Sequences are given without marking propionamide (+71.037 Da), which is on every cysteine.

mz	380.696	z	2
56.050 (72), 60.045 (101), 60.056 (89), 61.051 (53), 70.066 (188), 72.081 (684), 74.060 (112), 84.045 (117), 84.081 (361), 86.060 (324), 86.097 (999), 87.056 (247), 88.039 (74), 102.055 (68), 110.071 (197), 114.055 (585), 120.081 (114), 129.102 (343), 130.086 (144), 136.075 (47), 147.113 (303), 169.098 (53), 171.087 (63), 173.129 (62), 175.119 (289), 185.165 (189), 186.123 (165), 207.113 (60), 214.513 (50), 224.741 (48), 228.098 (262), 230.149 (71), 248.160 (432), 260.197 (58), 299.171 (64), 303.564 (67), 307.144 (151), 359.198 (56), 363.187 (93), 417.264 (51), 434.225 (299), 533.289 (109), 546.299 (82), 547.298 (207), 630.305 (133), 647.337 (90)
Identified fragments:
- 72.081: imm. V
- 74.060: imm. T
- 84.081: imm. K-NH3
- 86.060: a1
- 87.056: imm. N
- 88.039: imm. D
- 114.055: b1
- 129.102: y1-H2O
- 130.086: y1-NH3
- 147.113: y1
- 228.098: b2
- 230.149: y2-H2O
- 248.160: y2
- 299.171: a3
- 363.187: y3
- 434.225: y4
- 533.289: y5
- 630.305: y6-NH3
- 647.337: y6
Leading candidate: (+42.01)-ANVADTK [0.99]
PTMs: acetylation on the N-terminus
Calculated mass: 759.3763 Da
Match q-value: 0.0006
From protein: DnaJ homolog subfamily A member 2 (DNAJA2, Q2HJ94)
Protein positions: 2-8
Species: Bos taurus
Precursor neutral mass: 759.377 Da

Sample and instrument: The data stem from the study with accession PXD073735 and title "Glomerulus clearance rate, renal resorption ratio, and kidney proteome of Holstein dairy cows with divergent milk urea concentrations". organism=Bos taurus. The sample: strain: German Holstein; material: kidney cortex and medulla; medium: total mixed ration, 15% crude protein. Peptides were produced with trypsin as the protease. Which instrument? Q Exactive HF.